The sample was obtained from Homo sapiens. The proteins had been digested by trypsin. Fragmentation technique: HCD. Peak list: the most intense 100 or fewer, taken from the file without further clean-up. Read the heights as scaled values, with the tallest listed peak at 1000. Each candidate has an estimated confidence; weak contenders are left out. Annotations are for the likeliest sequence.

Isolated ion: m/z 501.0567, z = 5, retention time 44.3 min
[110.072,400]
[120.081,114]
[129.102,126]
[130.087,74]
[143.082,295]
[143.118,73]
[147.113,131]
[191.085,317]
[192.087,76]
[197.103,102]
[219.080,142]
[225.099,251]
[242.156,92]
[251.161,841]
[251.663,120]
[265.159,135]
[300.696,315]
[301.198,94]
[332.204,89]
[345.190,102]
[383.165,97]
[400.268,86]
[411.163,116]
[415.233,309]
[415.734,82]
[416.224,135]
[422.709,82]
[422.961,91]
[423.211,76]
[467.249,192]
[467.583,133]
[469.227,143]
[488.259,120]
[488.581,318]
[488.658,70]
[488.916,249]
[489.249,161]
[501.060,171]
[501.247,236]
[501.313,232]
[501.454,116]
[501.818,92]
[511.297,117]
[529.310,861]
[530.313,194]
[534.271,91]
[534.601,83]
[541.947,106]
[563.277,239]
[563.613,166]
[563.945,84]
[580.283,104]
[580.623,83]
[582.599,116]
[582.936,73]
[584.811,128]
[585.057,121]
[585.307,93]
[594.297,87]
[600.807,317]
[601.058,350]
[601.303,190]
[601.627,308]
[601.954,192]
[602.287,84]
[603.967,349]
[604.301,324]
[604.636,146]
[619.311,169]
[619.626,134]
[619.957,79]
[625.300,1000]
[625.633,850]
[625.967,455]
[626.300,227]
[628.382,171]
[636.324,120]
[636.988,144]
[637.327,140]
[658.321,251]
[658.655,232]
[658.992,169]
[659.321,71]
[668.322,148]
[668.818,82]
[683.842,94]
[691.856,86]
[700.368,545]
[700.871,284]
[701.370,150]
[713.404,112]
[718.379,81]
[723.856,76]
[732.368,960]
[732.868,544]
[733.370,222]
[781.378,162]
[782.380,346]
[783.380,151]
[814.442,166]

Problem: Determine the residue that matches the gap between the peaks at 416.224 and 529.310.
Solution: That is a gap of 113.086, so it matches leucine or isoleucine (L/I) (residue mass 113.084).

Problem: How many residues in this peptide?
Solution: Number of residues: 22.

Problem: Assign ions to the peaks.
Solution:
147.11  y1 +K
619.31  y10++
683.84  y11++ +E
732.37  y12++ +P
488.58  y12+++
534.27  y13+++ +H
563.28  y14+++ +S
601.63  y15+++ +D
625.30  y16+++ +A
658.32  y17+++ +V
345.19  b3 +TSR
416.22  b4 +A
529.31  b5 +L
265.16  b5++
628.38  b6 +V
814.44  b8 +AD
129.10  y1-H2O
130.09  y1-NH3
700.37  y12-CH4SO++
723.86  y12-NH3++
511.30  b5-H2O
501.31  a5
488.26  precursor-CH4SO^5
501.06  precursor^5
197.10  int(SH-CO)
225.10  int(SH)
411.16  int(ADSH)
110.07  immonium H
488.92  y12+++ M+1
489.25  y12+++ M+2
530.31  b5 M+1
534.60  y13+++ M+1
563.61  y14+++ M+1
563.95  y14+++ M+2
625.63  y16+++ M+1
625.97  y16+++ M+2
626.30  y16+++ M+3
658.66  y17+++ M+1
658.99  y17+++ M+2
659.32  y17+++ M+3
700.87  y12-CH4SO++ M+1
701.37  y12-CH4SO++ M+2
732.87  y12++ M+1
733.37  y12++ M+2

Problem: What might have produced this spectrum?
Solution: TSRALVADSHPESERISM(ox)RQSK
Estimated confidence: very high, 99%
Other possibilities: none